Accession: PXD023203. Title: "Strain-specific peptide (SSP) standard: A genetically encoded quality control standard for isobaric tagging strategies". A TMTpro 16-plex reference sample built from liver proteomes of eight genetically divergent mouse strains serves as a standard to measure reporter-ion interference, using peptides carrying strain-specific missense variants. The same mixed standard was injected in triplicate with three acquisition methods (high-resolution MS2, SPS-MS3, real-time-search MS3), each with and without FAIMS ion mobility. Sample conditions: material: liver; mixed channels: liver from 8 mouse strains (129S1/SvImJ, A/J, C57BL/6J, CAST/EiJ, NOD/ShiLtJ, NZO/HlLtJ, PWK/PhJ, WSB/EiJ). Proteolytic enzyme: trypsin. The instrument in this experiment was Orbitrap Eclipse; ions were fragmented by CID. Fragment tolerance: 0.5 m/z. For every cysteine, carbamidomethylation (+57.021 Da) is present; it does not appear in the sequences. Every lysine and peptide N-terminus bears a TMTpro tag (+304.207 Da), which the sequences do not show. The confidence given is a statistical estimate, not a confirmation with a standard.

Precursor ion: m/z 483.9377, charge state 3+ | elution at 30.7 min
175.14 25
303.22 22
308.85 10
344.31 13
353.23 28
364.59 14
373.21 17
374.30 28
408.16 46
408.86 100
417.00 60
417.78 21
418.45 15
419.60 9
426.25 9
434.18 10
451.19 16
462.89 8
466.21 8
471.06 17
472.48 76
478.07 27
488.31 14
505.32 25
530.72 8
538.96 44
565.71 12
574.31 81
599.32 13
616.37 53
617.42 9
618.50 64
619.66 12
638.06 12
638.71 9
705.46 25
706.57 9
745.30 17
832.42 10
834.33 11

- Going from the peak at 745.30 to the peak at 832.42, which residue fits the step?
  Delta = 87.12; match: serine (S) (residue mass 87.03).

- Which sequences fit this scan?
  LSISEQNAQR 99%

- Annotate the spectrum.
  175.14 is y1; 303.22 is y2; 374.30 is y3; 488.31 is y4; 616.37 is y5; 308.85 is y5++; 745.30 is y6; 373.21 is y6++; 832.42 is y7; 417.00 is y7++; 505.32 is b2; 618.50 is b3; 705.46 is b4; 538.96 is b7++; 574.31 is b8++; 638.71 is b9++; 599.32 is y5-NH3; 408.86 is b5-H2O++; 478.07 is prec-H2O+++; 617.42 is y5 iso1; 619.66 is b3 iso1; 706.57 is b4 iso1

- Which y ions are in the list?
  y1, y2, y3, y4, y5, y6 and y7.